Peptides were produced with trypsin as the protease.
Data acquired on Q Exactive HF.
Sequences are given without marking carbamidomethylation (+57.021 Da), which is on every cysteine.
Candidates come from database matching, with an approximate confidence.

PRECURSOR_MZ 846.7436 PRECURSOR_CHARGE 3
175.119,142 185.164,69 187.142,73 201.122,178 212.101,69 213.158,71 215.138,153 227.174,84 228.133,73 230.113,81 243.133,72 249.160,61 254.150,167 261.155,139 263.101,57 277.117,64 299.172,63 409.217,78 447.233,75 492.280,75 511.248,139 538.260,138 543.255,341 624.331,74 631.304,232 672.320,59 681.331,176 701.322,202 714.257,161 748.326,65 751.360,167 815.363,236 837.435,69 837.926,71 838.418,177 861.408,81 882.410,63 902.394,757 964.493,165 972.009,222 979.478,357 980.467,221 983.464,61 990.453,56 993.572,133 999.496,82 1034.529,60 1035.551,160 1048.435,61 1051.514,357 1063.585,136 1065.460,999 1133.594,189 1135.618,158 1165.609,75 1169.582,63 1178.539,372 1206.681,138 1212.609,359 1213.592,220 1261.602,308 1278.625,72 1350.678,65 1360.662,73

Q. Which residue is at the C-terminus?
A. R (arginine).

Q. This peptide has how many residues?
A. Residue count: 21.

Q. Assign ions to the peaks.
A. 175.12 y1; 254.15 b3-H2O; 409.22 y3; 538.26 y4; 631.30 b11++; 672.32 b12-NH3++; 701.32 y5; 815.36 y6; 902.39 y7; 999.50 b9; 1048.44 y8-NH3; 1065.46 y8; 1178.54 y9; 1261.60 b11; 1360.66 b12

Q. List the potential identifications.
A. ASLELNNKEFDVLYSNYEFSR
Probability correct: 99%
Next best: -

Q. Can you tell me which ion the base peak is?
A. For m/z 1065.460, the assignment is y8: the last 8 residues (YSNYEFSR), charge 1+.

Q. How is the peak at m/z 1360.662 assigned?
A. The ion b12 accounts for m/z 1360.662: the first 12 residues (ASLELNNKEFDV), charge 1+.

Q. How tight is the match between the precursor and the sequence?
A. Compared with the calculated m/z (846.7431), the error amounts to +0.6 ppm.